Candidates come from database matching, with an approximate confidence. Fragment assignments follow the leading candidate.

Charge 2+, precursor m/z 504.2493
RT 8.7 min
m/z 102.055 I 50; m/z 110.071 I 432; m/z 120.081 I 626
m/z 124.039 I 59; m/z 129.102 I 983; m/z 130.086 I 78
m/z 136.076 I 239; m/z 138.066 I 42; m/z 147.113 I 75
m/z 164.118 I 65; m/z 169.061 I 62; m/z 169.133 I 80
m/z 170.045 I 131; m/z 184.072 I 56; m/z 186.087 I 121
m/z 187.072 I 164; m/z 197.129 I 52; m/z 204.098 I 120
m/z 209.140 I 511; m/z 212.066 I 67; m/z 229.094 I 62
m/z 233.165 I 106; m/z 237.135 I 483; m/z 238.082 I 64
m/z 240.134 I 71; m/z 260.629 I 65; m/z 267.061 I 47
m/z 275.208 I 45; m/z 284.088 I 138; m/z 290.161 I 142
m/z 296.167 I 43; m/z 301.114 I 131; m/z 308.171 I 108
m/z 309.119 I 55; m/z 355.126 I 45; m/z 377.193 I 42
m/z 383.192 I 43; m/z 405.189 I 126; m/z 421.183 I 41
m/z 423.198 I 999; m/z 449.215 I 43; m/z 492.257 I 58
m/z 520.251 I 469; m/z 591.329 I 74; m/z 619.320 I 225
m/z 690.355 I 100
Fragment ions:
204.098: y2
237.135: b2
308.171: b3
423.198: b4
520.251: b5
260.629: b5^2
619.320: b6
690.355: b7
186.087: y2-H2O
187.072: y2-NH3
301.114: y3-NH3
290.161: b3-H2O
405.189: b4-H2O
209.140: a2
492.257: a5
591.329: a6
169.133: internal-PV-CO
197.129: internal-PV
229.094: internal-NN
383.192: internal-VADP
110.071: imm(H)
Suggested sequence: HVADPVANNA, probability 99%
Modifications: none
Formula: C42H66N14O15
Calculated mass: 1006.4832 Da
Precursor error: +0.8 ppm
Precursor neutral mass: 1006.484 Da
Residues whose order the peaks leave open: H1-V2, N9-A10

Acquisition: Sample organism: Medicago x varia. Digestion enzyme: none used.